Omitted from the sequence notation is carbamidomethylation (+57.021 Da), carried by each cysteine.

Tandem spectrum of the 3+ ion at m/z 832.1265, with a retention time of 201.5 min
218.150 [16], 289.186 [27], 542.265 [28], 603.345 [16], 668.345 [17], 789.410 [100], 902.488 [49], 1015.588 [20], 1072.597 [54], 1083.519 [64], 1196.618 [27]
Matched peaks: [(218.150, "y2 +AK"), (289.186, "y3 +A"), (603.345, "y7"), (789.410, "y9 +GE"), (902.488, "y10 +I"), (1015.588, "y11 +L"), (1072.597, "y12 +G"), (668.345, "b6"), (1083.519, "b10"), (542.265, "b10++"), (1196.618, "b11 +I")]
Top candidate: LGHNFVGTEQILLGLIGEGTGVAAK (confidence 0.90)
Modifications: none
Chemical formula: C112H184N30O34
Bonds covered: 10 of 24
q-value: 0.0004
Measured neutral mass: 2493.358 Da

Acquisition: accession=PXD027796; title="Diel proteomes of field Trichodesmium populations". Sample conditions: organism: Trichodesmium; material: colonies of mixed morphology; setting: open ocean surface, subtropical Atlantic; extract: SDS protein extract, tryptic digest. The peptides come from proteins digested with trypsin. Run on Q Exactive HF.